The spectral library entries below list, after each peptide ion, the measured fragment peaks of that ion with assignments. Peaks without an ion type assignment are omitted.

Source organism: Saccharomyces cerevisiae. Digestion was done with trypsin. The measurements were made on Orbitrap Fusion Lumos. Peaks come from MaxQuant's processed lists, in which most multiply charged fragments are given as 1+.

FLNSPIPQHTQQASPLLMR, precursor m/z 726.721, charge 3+
(183.149,460) internal PI-CO
(202.083,306) internal NS
(211.144,232) internal PI
(226.119,327) internal PQ
(228.135,162) internal LN
(233.165,2253) a2
(261.160,981) b2
(299.136,247) internal NSP
(306.160,152) y2
(363.179,333) internal PQH
(375.204,458) b3
(462.235,176) b4
(464.226,139) internal PQHT
(592.286,129) internal PQHTQ
(629.382,897) y5
(716.414,804) y6
(720.344,208) internal PQHTQQ
(787.451,907) y7
(898.485,147) y8-NH3
(915.510,902) y8
(1026.542,180) y9-NH3
(1043.568,1224) y9
(1144.616,2197) y10
(1281.675,2988) y11
(1391.717,393) b12
(1409.735,479) y12
(1488.772,1927) y13-H2O
(1506.787,9999) y13
(1619.872,629) y14
(1698.908,187) y15-H2O
(1716.924,1330) y15
(1785.944,294) y16-H2O
(1803.956,845) y16
(1899.980,895) y17-H2O
(1917.999,1021) y17
Est. probability: 99%

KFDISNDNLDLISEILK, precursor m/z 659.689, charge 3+
(187.144,3277) y3 2+
(244.130,3542) b4-NH3 2+
(260.197,4620) y2
(342.202,2329) internal LDL
(373.279,2248) y3
(589.357,9999) y5
(702.441,6914) y6
(737.389,2192) y13 2+
(815.531,4173) y7
(820.392,3519) b7
(930.553,5461) y8
(934.429,6565) b8
(1145.517,2905) b10-NH3
(1162.533,4910) b10
Est. probability: 99%